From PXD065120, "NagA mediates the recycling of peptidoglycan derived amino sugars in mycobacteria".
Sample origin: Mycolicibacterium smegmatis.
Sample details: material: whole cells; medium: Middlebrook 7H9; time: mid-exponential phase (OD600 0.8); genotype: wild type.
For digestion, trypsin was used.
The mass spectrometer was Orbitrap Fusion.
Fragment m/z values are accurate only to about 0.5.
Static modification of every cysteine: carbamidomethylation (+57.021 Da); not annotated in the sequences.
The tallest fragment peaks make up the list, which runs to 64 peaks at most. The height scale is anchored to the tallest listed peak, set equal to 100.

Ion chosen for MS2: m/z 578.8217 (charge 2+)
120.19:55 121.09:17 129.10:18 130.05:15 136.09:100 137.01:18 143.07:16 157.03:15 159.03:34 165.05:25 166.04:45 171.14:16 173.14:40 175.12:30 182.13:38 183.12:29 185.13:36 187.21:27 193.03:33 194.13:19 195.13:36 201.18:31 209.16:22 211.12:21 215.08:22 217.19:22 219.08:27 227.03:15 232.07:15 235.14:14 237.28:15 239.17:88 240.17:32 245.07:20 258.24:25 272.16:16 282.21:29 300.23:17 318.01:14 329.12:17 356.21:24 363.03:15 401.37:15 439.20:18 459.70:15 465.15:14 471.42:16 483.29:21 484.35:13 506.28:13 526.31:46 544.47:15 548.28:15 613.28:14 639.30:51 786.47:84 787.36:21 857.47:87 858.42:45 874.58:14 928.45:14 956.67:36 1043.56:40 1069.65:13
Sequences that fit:
#1 LSVAFLSTYR (99%)
Modified residues: none
Formula: C54H85N13O15
Theoretical neutral mass: 1155.6288 Da
Matched intensity: 42%
Cleavages seen: 8 of 9
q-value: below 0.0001
Species: Mycolicibacterium smegmatis
Precursor neutral mass: 1155.629 Da
Order taken from the database: T8-Y9
Identified fragments:
| m/z | ion |
|---|---|
| 136.09 | imm Y |
| 857.47 | y7 |
| 786.47 | y6 |
| 120.19 | imm F |
| 639.30 | y5 |
| 526.31 | y4 |
| 858.42 | y7+i |
| 1043.56 | y9 |
| 173.14 | a2 |
| 956.67 | y8 |
| 201.18 | b2 |
| 175.12 | y1 |
| 282.21 | b3-H2O |
| 787.36 | y6+i |
| 439.20 | y3 |
| 300.23 | b3 |
| 272.16 | a3 |